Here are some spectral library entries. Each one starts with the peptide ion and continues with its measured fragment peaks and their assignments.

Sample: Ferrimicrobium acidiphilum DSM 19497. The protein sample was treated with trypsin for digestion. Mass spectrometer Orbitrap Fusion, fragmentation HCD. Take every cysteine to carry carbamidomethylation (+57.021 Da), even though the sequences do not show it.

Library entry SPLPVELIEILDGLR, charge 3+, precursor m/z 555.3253
170.066 89
170.705 84
173.382 143
199.178 86
287.171 156 y(5)++
326.171 148 PVE internal
345.225 544 y(3)
439.257 113 LPVE internal
460.253 820 y(4)
494.381 94
573.338 999 y(5)
623.341 286 b(6)
686.423 465 y(6)
718.415 111 b(7)-H2O
736.429 722 b(7)
815.466 803 y(7)
849.508 338 b(8)
978.555 703 b(9)
1297.563 119
How sure: 0.99

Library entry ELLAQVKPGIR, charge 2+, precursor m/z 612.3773
131.336 59
175.119 112 y(1)
190.238 70
215.139 158 a(2)
237.576 85
243.134 280 b(2)
261.354 77
356.218 159 b(3)
434.771 232 y(8)++
442.277 505 y(4)
491.316 320 y(9)++
565.403 79
570.371 457 y(5)
603.373 999 prec-H2O++
654.382 147 b(6)
669.441 353 y(6)
797.501 425 y(7)
815.424 88
868.538 487 y(8)
981.623 219 y(9)
How sure: 0.99

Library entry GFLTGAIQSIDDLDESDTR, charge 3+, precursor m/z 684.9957
163.030 55
173.391 999
173.409 91
177.102 141 a(2)
205.096 90 b(2)
209.606 74
225.778 60
276.168 185 y(2)
277.885 66
396.286 74
419.233 95 b(4)
429.085 70
478.228 147 y(4)
595.192 78
607.272 245 y(5)
642.365 92 b(7)-H2O
704.292 81 y(6)-H2O
722.298 660 y(6)
835.380 187 y(7)
950.411 182 y(8)
1047.435 80 y(9)-H2O
1065.434 651 y(9)
1265.546 251 y(11)
How sure: 0.99

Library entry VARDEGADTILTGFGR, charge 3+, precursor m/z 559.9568
173.128 49
173.389 38
187.144 44 TI-CO internal
215.139 52 TI internal
301.187 44
316.679 41 y(6)-H2O++
325.685 31 y(6)++
379.209 66 y(3)
407.689 57 b(8)++
436.230 493 y(4)
444.216 35
449.207 233 b(9)-H2O++
458.213 231 b(9)++
459.227 33
491.752 137
500.757 48
505.751 74 b(10)-H2O++
514.755 44 b(10)++
537.278 883 y(5)
551.798 58
553.954 42 prec-H2O+++
571.291 38
621.821 51 b(12)++
628.305 32 b(6)
632.352 114 y(6)-H2O
650.363 999 y(6)
699.342 101 b(7)
731.377 42
763.447 100 y(7)
798.340 30
814.370 287 b(8)
816.359 39
871.397 70
897.408 360 b(9)-H2O
915.417 688 b(9)
917.446 106
1000.505 81 a(10)
1010.491 46 b(10)-H2O
1028.501 445 b(10)
1141.585 51 b(11)
How sure: 0.99